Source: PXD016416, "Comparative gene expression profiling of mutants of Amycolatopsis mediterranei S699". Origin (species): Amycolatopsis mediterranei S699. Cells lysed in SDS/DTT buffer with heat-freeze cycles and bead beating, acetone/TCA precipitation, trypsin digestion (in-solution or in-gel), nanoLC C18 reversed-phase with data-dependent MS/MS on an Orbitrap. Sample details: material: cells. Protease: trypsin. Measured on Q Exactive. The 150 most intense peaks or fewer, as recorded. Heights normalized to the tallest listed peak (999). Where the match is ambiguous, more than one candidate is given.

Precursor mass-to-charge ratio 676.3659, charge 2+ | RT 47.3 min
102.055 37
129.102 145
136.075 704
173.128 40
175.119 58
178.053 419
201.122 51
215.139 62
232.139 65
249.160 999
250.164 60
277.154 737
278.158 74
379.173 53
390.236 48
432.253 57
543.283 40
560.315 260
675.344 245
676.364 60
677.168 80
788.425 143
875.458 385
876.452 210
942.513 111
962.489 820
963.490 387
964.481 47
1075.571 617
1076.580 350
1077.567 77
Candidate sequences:
1. YLLSSLDQSLGR	99%
Formula: C59H98N16O20
Precursor mass error: +2.2 ppm
Intensity explained: 80%
Source protein: Aldo/keto reductase (RAM_15250, A0A9R0NVT1)
Position in protein: 115-126
Precursor neutral mass: 1350.717 Da
Peak assignments:
imm(Y) 136.075
int LS-CO 173.128
y1 175.119
int LS 201.122
y2 232.139
a2 249.160
a2+i 250.164
b2 277.154
b2+i 278.158
b3 390.236
y4 432.253
y5-NH3 543.283
y5 560.315
prec(2+) 676.364
y7 788.425
y8 875.458
y9 962.489
y9+i 963.490
y10 1075.571
y10+i 1076.580